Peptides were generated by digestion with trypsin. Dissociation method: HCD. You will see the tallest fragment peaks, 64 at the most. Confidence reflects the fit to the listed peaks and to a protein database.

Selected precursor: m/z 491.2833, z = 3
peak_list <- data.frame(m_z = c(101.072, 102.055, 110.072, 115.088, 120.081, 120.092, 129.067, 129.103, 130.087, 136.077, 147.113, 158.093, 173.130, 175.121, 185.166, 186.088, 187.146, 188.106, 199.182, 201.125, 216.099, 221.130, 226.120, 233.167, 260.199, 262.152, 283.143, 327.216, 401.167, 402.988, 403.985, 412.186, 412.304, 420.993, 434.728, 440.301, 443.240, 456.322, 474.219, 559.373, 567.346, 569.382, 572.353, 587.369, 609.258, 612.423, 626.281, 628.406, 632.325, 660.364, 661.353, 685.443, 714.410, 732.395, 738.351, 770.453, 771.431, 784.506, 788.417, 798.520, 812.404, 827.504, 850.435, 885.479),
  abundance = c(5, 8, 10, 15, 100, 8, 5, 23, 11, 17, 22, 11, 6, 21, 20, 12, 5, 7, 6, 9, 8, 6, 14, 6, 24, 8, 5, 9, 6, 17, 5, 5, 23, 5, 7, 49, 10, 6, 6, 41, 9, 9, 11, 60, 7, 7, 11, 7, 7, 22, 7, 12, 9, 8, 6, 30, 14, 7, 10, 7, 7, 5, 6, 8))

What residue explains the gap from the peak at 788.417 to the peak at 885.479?
Here the gap is 97.062, a match for proline (P) with its residue mass of 97.053.

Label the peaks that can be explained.
m/z 147.113: y1 +K
m/z 260.199: y2 +I
m/z 660.364: y6
m/z 788.417: y7 +Q
m/z 885.479: y8 +P
m/z 443.240: y8²⁺
m/z 327.216: b3 +RVA
m/z 440.301: b4 +I
m/z 587.369: b5 +F
m/z 129.103: y1-H2O
m/z 130.087: y1-NH3
m/z 434.728: y8-NH3²⁺
m/z 412.304: a4
m/z 559.373: a5
m/z 283.143: int(PQG)
m/z 401.167: int(GEVD)
m/z 412.186: int(PQGE)
m/z 626.281: int(PQGEVD)
m/z 101.072: Q immonium
m/z 102.055: E immonium
m/z 120.081: F immonium

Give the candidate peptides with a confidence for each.
RVAIFPQGEVDIK - 0.99

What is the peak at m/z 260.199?
For m/z 260.199, the assignment is y2: the last 2 residues (IK), charge 1+.

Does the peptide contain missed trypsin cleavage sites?
Total missed: 1 (after R1).

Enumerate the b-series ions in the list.
b3, b4 and b5.

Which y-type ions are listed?
y1, y2, y6, y7 and y8.